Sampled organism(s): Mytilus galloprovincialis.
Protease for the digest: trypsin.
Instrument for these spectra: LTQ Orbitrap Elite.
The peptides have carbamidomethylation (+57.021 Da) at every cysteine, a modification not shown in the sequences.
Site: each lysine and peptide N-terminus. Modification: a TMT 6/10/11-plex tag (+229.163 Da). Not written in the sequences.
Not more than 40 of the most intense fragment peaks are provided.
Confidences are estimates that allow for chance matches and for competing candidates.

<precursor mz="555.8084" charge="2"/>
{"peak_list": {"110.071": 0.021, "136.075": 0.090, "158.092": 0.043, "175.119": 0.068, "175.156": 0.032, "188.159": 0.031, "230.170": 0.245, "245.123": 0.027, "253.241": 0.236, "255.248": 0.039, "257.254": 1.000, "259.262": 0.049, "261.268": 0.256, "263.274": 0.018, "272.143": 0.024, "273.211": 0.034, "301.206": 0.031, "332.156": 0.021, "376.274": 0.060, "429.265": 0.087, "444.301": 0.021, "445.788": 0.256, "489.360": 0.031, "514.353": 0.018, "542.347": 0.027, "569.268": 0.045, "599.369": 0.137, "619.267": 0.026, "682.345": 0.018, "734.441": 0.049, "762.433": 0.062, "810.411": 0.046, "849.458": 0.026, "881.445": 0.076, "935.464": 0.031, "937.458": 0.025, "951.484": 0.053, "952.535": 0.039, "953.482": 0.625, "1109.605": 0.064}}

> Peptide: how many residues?
Peptide length = 8 residues.

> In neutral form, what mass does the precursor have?
The neutral mass is 1109.602 Da, from (m/z − 1.00728) × 2.

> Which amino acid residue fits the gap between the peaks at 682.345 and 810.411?
The gap amounts to 128.066; the matching residue is glutamine (Q) at residue mass 128.059.

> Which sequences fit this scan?
AQLGYSSR
How sure: 0.99
Alternative assignments: none

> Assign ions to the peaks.
whole tag 230.170; b4 599.369; imm Y 136.075; b2 429.265; y1 175.119; b5 762.433; a5 734.441; y7 810.411; y5 569.268; y1-NH3 158.092; a1 273.211; b1 301.206; y2-NH3 245.123; b3 542.347; b6 849.458; y3-NH3 332.156; y6 682.345; a3 514.353

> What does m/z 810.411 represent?
Assignment for m/z 810.411: y7, i.e. the last 7 residues (QLGYSSR), charge 1+.

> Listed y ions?
y1, y5, y6 and y7.

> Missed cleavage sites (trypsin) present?
None.

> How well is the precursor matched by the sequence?
The calculated m/z comes out at 555.8089, for an error of -0.9 ppm.